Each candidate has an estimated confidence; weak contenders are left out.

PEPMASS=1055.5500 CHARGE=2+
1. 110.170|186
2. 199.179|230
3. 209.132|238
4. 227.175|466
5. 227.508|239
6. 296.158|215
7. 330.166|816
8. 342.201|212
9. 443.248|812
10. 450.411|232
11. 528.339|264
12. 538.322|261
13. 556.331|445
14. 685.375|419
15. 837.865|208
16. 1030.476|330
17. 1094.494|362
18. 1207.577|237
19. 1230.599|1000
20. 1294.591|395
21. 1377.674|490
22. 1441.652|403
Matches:
* LLTDLLFSIETDIQM(+15.99)WR, good
Calculated monoisotopic mass: 2109.0816 Da | Mass error: +1.8 ppm | Matched intensity: 81% | Bond coverage: 7 of 16 | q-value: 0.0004 | Order not shown by the fragments: T3-D4, E10-R17
Fragment ions:
| m/z | ion |
|---|---|
| 199.18 | a2+ |
| 227.18 | b2+ |
| 330.17 | int LTD |
| 342.20 | int DLL |
| 443.25 | b4+ |
| 528.34 | a5+ |
| 538.32 | b5-H2O+ |
| 556.33 | b5+ |
| 685.38 | y5-CH4SO+ |
| 1094.49 | y8+ |
| 1207.58 | y9+ |
| 1230.60 | y10-CH4SO+ |
| 1294.59 | y10+ |
| 1377.67 | y11-CH4SO+ |
| 1441.65 | y11+ |

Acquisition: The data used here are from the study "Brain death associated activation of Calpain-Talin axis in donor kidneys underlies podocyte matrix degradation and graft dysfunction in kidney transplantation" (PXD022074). Species sampled: Homo sapiens. Sample conditions: run type: fraction series; material: kidney cortex biopsy, pooled; fraction: gel slice 01. Proteolysis: trypsin. The instrument used was Q Exactive HF.